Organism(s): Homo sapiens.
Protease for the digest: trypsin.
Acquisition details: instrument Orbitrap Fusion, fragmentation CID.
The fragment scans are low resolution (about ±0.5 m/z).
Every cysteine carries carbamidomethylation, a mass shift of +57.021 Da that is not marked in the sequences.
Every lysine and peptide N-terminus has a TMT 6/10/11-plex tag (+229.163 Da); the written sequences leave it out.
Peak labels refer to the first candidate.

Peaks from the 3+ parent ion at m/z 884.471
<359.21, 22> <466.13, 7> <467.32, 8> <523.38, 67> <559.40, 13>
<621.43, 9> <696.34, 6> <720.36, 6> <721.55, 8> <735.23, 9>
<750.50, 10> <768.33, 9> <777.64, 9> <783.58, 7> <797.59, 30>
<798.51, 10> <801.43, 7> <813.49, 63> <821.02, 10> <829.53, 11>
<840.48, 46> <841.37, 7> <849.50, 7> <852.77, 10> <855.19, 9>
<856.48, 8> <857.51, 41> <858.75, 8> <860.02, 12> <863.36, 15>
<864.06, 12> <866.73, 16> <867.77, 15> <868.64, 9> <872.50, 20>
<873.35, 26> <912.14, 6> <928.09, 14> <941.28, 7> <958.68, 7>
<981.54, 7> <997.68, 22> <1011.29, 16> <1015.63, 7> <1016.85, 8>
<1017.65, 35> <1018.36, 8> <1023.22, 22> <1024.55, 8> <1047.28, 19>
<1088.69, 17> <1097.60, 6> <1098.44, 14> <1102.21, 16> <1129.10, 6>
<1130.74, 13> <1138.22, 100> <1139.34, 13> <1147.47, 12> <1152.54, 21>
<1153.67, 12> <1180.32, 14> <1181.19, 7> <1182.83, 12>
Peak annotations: 1138.22: b19-H2O²⁺ or y21-H2O²⁺, 797.59: b5, 997.68: b16²⁺, 359.21: y3 or b1, 1152.54: b8, 1047.28: b17²⁺, 1088.69: b18-H2O²⁺, 928.09: y17²⁺, 559.40: y5, 1182.83: b20²⁺, 1153.67: b8 isotope, 1147.47: y21²⁺ or b19²⁺, 750.50: y14²⁺, 798.51: b5 isotope, 1015.63: y9, 783.58: b12²⁺, 1097.60: b18²⁺
Match: EIPDLPEEPSQTAEEVVTVALR
P(correct): 90%
Modifications: only the fixed ones | Monoisotopic mass: 2650.3904 Da | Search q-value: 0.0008 | Protein match: UBX domain-containing protein 8 (UBXN8, O00124) | Residues: 176-197 | Protein's organism: Homo sapiens | Neutral mass: 2650.391 Da | Order not fixed by the main ion series: E1-L5, P6-E8, P9-T12, E14-V16, V19-A20, L21-R22